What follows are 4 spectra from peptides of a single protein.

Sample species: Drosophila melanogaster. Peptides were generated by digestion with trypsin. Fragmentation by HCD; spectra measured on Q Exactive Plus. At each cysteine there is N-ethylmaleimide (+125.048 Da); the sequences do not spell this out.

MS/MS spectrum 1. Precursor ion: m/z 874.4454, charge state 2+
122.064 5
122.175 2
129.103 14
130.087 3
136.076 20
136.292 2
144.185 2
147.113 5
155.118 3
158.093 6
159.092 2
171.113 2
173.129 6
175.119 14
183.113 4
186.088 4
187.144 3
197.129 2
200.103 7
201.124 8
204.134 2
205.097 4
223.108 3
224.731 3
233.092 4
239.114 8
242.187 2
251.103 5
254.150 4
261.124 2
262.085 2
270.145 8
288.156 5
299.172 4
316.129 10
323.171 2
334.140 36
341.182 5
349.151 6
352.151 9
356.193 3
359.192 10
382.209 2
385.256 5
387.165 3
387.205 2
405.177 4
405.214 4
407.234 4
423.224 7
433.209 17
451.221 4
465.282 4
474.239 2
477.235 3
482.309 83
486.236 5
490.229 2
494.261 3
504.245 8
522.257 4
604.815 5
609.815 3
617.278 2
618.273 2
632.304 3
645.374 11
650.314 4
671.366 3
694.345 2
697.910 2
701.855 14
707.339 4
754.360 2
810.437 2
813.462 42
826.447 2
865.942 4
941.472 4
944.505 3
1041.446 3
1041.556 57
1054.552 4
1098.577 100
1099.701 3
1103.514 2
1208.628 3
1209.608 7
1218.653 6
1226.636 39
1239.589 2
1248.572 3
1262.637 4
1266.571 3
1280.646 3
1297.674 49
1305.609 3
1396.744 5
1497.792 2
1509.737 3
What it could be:
1) YSTVAQGPMPAYPPLR: 0.99
What each peak is: Y immonium = 136.076; y1-NH3 = 158.093; internal VA = 171.113; internal TV-CO = 173.129; y1 = 175.119; internal TV-H2O = 183.113; internal QG = 186.088; internal AQ = 200.103; internal TV = 201.124; a2 = 223.108; b2-H2O = 233.092; b2 = 251.103; internal YP = 261.124; internal STV-H2O = 270.145; internal STV = 288.156; internal VAQ = 299.172; b3-H2O = 334.140; b3 = 352.151; internal VAQG = 356.193; internal STVA = 359.192; y3 = 385.256; a4 = 423.224; b4-H2O = 433.209; b4 = 451.221; y4-NH3 = 465.282; y4 = 482.309; a5 = 494.261; b5-H2O = 504.245; b5 = 522.257; b6-H2O = 632.304; y5 = 645.374; b6 = 650.314; b7 = 707.339; y7 = 813.462; y8 = 944.505; y9 = 1041.556; y10 = 1098.577; b11 = 1103.514; y11-NH3 = 1209.608; y11 = 1226.636; b12-H2O = 1248.572; y12-NH3 = 1280.646; y12 = 1297.674; y13 = 1396.744; y14 = 1497.792

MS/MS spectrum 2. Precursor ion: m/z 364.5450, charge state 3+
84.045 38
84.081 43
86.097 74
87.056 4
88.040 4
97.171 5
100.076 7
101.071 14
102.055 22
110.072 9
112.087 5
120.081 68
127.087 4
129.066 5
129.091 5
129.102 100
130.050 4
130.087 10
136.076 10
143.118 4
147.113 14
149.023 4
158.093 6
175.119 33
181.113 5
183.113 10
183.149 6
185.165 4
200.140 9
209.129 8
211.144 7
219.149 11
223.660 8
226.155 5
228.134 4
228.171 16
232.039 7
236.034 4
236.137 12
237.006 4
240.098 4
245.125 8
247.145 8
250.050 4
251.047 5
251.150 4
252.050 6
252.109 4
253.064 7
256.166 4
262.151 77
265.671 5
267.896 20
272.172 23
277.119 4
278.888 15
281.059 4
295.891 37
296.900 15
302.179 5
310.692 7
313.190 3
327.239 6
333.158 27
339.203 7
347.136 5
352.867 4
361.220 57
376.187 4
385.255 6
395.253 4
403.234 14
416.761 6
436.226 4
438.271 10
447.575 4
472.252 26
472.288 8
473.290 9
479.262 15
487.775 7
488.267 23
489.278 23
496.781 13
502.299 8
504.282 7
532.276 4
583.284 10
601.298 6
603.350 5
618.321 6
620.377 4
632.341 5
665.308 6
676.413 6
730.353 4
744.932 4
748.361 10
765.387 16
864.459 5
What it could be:
1) VKVFEQVSR: 0.99
What each peak is: E-H2O immonium = 84.045; K-NH3 immonium = 84.081; Q immonium = 101.071; E immonium = 102.055; R-NH3 immonium = 112.087; F immonium = 120.081; y1-NH3 = 158.093; y1 = 175.119; y3 2+ = 181.113; b2-NH3 = 211.144; b2 = 228.171; y4-H2O 2+ = 236.137; y2-NH3 = 245.125; y2 = 262.151; b5 2+ = 302.179; b3 = 327.239; y3 = 361.220; internal VFE = 376.187; y4-NH3 = 472.252; y8-H2O 2+ = 487.775; y8-NH3 2+ = 488.267; y4 = 489.278; y8 2+ = 496.781; internal KVFE = 504.282; y5-NH3 = 601.298; b5 = 603.350; y5 = 618.321; y6-NH3 = 748.361; y6 = 765.387; y7 = 864.459

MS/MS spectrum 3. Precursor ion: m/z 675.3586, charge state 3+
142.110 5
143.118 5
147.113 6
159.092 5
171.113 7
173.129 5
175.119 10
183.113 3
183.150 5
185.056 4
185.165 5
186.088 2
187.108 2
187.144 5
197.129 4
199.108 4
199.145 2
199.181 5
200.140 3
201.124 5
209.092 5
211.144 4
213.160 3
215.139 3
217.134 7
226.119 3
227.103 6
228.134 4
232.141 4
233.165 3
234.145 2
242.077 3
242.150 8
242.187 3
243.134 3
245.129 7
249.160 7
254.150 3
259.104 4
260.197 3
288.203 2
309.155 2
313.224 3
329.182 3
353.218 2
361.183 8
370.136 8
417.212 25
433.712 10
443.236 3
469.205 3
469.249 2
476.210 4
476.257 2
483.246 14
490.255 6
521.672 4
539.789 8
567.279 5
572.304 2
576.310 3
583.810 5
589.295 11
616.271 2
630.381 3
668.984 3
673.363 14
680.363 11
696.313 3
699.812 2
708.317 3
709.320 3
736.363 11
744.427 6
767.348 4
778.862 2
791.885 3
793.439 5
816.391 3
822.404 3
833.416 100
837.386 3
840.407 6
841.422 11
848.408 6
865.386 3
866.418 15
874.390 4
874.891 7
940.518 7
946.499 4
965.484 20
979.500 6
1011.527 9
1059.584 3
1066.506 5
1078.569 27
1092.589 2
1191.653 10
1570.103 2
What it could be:
1) KHDWEAVVLIPFIDEGR: 0.99
What each peak is: internal AV-CO = 143.118; W immonium = 159.092; internal AV = 171.113; y1 = 175.119; internal IP-CO = 183.150; internal VL-CO = 185.165; internal VV = 199.145; internal IP = 211.144; internal VL = 213.160; internal PF-CO = 217.134; y2 = 232.141; internal PF = 245.129; y3 = 361.183; y7 2+ = 417.212; b7 2+ = 433.712; y4 = 476.210; b8 2+ = 483.246; b9 2+ = 539.789; y5 = 589.295; b5 = 696.313; y6 = 736.363; b6 = 767.348; y7-NH3 = 816.391; y7 = 833.416; b7-H2O = 848.408; b7 = 866.418; y8 = 946.499; b8 = 965.484; y9 = 1059.584; b9 = 1078.569; b10 = 1191.653

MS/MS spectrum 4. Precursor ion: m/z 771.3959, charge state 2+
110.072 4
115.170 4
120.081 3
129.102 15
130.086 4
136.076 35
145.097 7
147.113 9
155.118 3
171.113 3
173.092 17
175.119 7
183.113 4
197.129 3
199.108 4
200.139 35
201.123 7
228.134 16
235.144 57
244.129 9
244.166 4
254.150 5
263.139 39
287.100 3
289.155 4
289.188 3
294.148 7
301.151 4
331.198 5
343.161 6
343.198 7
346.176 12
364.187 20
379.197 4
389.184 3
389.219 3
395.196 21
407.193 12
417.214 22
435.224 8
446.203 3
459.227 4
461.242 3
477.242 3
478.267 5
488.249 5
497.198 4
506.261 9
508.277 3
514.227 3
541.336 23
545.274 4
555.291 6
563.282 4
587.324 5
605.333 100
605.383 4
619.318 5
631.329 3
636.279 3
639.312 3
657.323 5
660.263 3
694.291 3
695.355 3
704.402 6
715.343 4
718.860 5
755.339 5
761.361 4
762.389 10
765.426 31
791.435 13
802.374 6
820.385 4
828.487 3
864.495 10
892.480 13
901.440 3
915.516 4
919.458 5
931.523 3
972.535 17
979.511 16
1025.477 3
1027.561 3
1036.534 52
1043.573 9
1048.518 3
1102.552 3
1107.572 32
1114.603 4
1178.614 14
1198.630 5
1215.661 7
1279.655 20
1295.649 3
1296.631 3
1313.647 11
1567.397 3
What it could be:
1) YVTAAGSTSVPITM[+15.9949]K: 0.99
What each peak is: y1-H2O = 129.102; y1-NH3 = 130.086; Y immonium = 136.076; internal TA-CO = 145.097; y1 = 147.113; internal TA = 173.092; internal VT-H2O = 183.113; internal VP = 197.129; internal VT = 201.123; a2 = 235.144; internal TAA = 244.129; b2 = 263.139; y2 = 294.148; internal TAAG = 301.151; y3-CH4SO = 331.198; internal VTAA = 343.198; b3-H2O = 346.176; b3 = 364.187; y3 = 395.196; b4-H2O = 417.214; b4 = 435.224; internal PITM[+15.9949] = 459.227; a5 = 478.267; b5-H2O = 488.249; b5 = 506.261; y4 = 508.277; y5-CH4SO = 541.336; b6-H2O = 545.274; b6 = 563.282; y5-H2O = 587.324; y5 = 605.333; y13-H2O 2+ = 631.329; y6 = 704.402; precursor-H2O 2+ = 762.389; y7 = 791.435; b9-H2O = 820.385; y8-CH4SO = 828.487; y8 = 892.480; y9-CH4SO = 915.516; b10-H2O = 919.458; y10-CH4SO = 972.535; y9 = 979.511; y10 = 1036.534; y11-CH4SO = 1043.573; y11 = 1107.572; y12 = 1178.614; y13-CH4SO = 1215.661; y13 = 1279.655

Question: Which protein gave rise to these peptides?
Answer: 5'-3' exoribonuclease 1 (pcm, Q9XZU2).